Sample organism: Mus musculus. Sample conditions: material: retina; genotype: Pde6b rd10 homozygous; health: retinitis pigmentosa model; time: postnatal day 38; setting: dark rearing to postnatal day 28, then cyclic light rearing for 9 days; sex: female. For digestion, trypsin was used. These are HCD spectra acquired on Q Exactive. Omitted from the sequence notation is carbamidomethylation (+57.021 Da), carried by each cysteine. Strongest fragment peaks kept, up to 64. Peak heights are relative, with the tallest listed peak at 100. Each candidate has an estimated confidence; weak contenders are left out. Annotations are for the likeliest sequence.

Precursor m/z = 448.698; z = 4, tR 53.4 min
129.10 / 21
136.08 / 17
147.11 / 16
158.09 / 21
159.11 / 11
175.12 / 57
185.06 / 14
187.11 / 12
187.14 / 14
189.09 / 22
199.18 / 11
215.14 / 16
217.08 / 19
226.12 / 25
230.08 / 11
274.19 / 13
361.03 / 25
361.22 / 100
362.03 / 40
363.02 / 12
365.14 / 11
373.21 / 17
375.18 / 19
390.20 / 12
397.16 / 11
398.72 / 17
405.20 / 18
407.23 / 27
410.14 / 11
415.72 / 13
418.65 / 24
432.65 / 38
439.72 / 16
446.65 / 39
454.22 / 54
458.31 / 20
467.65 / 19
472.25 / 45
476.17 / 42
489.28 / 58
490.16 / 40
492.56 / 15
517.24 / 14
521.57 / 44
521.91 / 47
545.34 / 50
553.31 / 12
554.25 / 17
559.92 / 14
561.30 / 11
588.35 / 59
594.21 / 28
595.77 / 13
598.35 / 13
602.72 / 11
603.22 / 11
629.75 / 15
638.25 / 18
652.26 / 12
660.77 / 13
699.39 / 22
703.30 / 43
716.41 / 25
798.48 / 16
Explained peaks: none made
Leading candidate: none found
Precursor neutral mass: 1790.763 Da